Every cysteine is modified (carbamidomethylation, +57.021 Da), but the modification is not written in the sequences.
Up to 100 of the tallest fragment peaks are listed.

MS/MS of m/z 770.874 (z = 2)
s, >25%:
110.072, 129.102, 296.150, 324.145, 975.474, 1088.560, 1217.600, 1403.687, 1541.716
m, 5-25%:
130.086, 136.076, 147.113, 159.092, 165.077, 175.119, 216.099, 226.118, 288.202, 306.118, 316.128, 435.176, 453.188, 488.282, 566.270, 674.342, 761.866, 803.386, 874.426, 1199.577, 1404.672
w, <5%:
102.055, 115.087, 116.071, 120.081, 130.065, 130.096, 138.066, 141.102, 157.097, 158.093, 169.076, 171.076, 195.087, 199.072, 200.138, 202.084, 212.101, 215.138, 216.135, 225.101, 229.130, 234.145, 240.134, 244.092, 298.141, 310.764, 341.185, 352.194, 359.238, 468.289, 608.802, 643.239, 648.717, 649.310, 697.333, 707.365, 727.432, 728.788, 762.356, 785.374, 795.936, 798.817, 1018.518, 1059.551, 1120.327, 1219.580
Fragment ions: y1 +R at 175.119, y3 +IA at 359.238, y4 +E at 488.282, y6 +GE at 674.342, y7 +E at 803.386, y8 +A at 874.426, y9 +T at 975.474, y10 +L at 1088.560, y11 +E at 1217.600, y12 +W at 1403.687, b2 +HW at 324.145, b3 +E at 453.188, b4 +L at 566.270, y1-NH3 at 158.093, y2-NH3 at 229.130, y7-H2O at 785.374, b3-H2O at 435.176, b5-H2O at 649.310, a2 at 296.150, precursor-H2O++ at 761.866, precursor-NH3++ at 762.356, internal LT at 215.138, internal WE at 316.128, imm. E at 102.055, imm. H at 110.072, imm. W at 159.092
Leading candidate: HWELTAEGEEIAR [99%]
Mods: none | Intensity explained: 69% | Backbone bonds with an ion: 10 of 12 | Residues whose order the peaks leave open: G8-E9, I11-A12

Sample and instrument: Sample organism: Homo sapiens. Conditions of this sample: strain: MCF7; material: whole cell lysate; extract: affinity pull-down on immobilised UNC0965 (biotinylated UNC0638). Enzyme used for proteolysis: trypsin. Measured on Q Exactive. The software merged each recognised isotope cluster into one peak at charge 1.